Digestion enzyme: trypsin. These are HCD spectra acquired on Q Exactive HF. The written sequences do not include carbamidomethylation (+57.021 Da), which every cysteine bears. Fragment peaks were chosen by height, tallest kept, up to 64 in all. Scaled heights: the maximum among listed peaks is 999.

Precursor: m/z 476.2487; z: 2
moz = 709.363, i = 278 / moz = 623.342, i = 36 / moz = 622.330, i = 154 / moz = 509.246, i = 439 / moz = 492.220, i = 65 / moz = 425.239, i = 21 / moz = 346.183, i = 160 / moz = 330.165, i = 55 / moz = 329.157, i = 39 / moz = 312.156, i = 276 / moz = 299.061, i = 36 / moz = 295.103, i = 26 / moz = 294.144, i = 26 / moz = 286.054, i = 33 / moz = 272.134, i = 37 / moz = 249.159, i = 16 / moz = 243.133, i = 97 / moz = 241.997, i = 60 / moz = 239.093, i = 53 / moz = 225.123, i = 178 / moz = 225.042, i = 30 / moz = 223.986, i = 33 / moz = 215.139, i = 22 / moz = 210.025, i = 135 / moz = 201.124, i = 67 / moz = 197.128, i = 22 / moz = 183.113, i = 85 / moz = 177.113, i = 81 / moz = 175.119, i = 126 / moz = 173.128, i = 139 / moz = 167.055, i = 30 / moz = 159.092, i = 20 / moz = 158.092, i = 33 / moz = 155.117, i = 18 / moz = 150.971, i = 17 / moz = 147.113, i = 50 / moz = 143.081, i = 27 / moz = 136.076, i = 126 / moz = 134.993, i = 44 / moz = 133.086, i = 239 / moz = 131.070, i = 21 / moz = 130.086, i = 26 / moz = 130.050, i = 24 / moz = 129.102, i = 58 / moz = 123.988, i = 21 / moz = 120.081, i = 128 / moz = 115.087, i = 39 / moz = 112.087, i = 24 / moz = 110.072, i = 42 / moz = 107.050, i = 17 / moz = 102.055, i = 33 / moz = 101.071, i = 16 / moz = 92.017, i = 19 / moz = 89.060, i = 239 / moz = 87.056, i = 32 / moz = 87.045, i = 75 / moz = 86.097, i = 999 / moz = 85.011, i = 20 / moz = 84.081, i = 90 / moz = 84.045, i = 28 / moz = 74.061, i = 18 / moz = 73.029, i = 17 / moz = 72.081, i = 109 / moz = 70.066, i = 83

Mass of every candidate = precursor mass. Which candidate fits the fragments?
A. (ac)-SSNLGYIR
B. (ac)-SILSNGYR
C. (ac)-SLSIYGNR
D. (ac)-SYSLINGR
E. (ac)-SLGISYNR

C: (ac)-SLSIYGNR.

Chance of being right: 99%
Matched peaks:
86.097,immonium L/I
87.056,immonium N
102.055,a1
112.087,immonium R-NH3
130.050,b1
136.076,immonium Y
158.092,y1-NH3
173.128,LS-CO internal
175.119,y1
183.113,LS-H2O internal
201.124,LS internal
215.139,a2
225.123,b2-H2O
243.133,b2
272.134,y2-NH3
312.156,b3-H2O
329.157,y3-NH3
330.165,b3
346.183,y3
425.239,b4-H2O
492.220,y4-NH3
509.246,y4
622.330,y5
709.363,y6